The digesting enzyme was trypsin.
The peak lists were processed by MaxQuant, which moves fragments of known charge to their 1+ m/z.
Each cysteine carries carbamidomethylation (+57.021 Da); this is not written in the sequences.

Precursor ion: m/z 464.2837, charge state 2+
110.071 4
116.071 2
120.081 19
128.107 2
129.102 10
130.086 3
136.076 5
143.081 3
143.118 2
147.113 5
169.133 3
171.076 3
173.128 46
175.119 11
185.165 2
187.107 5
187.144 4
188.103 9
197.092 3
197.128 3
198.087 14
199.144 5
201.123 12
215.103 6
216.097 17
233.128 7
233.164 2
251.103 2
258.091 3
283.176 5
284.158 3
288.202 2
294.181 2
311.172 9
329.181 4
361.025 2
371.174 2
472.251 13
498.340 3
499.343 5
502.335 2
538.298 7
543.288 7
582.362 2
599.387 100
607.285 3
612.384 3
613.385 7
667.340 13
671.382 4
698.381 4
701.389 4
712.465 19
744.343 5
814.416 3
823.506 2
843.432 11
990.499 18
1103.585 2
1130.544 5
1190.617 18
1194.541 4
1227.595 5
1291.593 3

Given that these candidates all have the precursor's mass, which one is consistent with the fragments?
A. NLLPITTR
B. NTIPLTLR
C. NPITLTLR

NTIPLTLR, labeled B. Counting the matched b and y ions gives 2 for A, 7 for B and 3 for C.

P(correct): 0.99
Peak assignments:
m/z 599.39: y5
m/z 712.47: y6
m/z 216.10: b2
m/z 198.09: b2-H2O
m/z 175.12: y1
m/z 188.10: a2
m/z 311.17: b3-H2O
m/z 329.18: b3
m/z 582.36: y5-NH3
m/z 502.34: y4
m/z 288.20: y2